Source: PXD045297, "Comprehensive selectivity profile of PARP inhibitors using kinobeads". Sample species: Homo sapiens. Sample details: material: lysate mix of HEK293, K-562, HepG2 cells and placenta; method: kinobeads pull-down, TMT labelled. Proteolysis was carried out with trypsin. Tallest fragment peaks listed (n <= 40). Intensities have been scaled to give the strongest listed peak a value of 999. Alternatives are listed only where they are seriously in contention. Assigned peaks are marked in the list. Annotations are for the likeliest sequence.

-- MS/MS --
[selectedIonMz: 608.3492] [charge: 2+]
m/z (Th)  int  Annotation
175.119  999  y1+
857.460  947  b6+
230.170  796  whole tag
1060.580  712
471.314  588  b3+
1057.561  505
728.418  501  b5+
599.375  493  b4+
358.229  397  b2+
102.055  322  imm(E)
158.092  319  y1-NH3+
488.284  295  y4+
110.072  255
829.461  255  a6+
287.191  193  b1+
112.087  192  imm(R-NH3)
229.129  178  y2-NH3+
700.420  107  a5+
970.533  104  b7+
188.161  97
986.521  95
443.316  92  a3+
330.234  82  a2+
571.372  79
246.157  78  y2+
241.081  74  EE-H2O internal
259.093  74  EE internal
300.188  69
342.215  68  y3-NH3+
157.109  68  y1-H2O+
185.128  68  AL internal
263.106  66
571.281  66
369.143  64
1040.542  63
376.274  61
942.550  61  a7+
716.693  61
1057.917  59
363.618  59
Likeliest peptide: (+229.16)-GALQEELAR (confidence 99%)
Explained intensity: 76%; Precursor neutral mass: 1214.684 Da